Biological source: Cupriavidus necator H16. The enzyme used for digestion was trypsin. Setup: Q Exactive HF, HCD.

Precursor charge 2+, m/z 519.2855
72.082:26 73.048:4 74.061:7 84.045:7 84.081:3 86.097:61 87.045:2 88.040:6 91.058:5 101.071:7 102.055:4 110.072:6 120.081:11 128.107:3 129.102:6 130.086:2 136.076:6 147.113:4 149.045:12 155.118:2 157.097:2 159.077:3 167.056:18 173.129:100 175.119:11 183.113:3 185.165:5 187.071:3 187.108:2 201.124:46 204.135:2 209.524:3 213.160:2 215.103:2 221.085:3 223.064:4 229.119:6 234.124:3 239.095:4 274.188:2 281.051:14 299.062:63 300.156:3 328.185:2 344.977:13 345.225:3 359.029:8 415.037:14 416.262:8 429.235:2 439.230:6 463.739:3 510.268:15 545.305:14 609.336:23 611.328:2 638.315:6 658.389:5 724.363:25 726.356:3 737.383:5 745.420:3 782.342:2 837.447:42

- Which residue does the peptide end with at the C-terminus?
  The residue is arginine (R).

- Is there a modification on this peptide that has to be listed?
  No reportable modification.

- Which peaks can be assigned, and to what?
  175.119 y1, 439.230 y3, 510.268 y4, 609.336 y5, 724.363 y6, 837.447 y7, 201.124 b2, 429.235 b4, 183.113 b2-H2O, 74.061 a1, 173.129 a2, 185.165 int. VL-CO, 187.108 int. DV-CO, 213.160 int. VL, 215.103 int. DV, 229.119 int. LD, 328.185 int. VLD, 72.082 imm. V, 86.097 imm. L/I, 88.040 imm. D, 136.076 imm. Y

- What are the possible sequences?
  TVLDVAYTR
P(correct): 0.99
Runners-up: none close